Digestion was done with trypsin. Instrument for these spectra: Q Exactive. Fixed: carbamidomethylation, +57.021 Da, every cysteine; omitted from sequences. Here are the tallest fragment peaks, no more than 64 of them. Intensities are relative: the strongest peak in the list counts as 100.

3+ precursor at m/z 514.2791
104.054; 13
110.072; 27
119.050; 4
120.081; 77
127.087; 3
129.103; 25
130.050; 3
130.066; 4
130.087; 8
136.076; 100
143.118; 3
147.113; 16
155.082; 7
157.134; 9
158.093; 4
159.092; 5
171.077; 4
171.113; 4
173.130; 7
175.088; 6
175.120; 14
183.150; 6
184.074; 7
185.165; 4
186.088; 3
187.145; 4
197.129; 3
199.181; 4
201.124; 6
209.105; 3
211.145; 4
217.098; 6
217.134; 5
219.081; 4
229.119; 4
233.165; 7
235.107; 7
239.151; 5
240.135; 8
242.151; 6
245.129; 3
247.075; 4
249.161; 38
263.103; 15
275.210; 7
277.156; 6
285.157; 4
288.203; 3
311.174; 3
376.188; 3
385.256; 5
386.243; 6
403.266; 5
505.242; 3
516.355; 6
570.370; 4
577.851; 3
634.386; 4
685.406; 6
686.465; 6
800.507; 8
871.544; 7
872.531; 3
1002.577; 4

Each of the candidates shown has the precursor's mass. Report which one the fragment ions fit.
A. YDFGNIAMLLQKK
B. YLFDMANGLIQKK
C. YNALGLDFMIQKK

The answer is B. b and y ions with a match: 4 for A, 9 for B and 4 for C.

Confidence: near certain
Peak labels:
104.054: immonium M
120.081: immonium F
129.103: y1-H2O
130.087: y1-NH3
136.076: immonium Y
143.118: internal-GL-CO
147.113: y1
158.093: internal-AN-CO
171.113: internal-GL
186.088: internal-AN
219.081: internal-DM-CO
242.151: internal-IQ
247.075: internal-DM
249.161: a2
263.103: internal-FD
275.210: y2
277.156: b2
285.157: internal-NGL
376.188: internal-LFD
385.256: y3-H2O
386.243: y3-NH3
403.266: y3
516.355: y4
686.465: y6
800.507: y7
871.544: y8
1002.577: y9